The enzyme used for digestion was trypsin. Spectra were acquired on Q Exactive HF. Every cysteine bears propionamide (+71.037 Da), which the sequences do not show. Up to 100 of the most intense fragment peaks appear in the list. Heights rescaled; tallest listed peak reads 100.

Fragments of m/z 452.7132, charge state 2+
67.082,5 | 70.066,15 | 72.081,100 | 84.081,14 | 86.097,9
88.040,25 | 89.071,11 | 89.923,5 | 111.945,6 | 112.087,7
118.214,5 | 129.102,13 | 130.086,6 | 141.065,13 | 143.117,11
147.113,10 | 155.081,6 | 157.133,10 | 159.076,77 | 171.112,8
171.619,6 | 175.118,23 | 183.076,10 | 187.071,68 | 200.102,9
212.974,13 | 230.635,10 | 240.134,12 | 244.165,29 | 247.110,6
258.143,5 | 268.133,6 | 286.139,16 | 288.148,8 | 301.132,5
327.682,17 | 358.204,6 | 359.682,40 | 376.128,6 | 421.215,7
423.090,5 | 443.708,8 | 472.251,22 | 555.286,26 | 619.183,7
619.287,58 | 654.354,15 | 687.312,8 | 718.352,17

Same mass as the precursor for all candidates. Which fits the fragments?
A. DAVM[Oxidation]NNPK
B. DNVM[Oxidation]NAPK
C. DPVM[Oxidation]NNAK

Option: A; peptide: DAVM[Oxidation]NNPK. Compare the matched b and y ions: 9 for A, 2 for B and 1 for C.

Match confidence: 99%
Labelled peaks: 70.066 -> imm. P, 72.081 -> imm. V, 84.081 -> imm. K-NH3, 88.040 -> a1, 129.102 -> y1-H2O, 130.086 -> y1-NH3, 143.117 -> internal AV-CO, 147.113 -> y1, 159.076 -> a2, 171.112 -> internal AV, 187.071 -> b2, 244.165 -> y2, 247.110 -> internal VM[Oxidation], 258.143 -> a3, 286.139 -> b3, 327.682 -> y6-CH4SO++, 358.204 -> y3, 359.682 -> y6++, 376.128 -> internal M[Oxidation]NN, 443.708 -> precursor-H2O++, 472.251 -> y4, 555.286 -> y5-CH4SO, 619.287 -> y5, 654.354 -> y6-CH4SO, 718.352 -> y6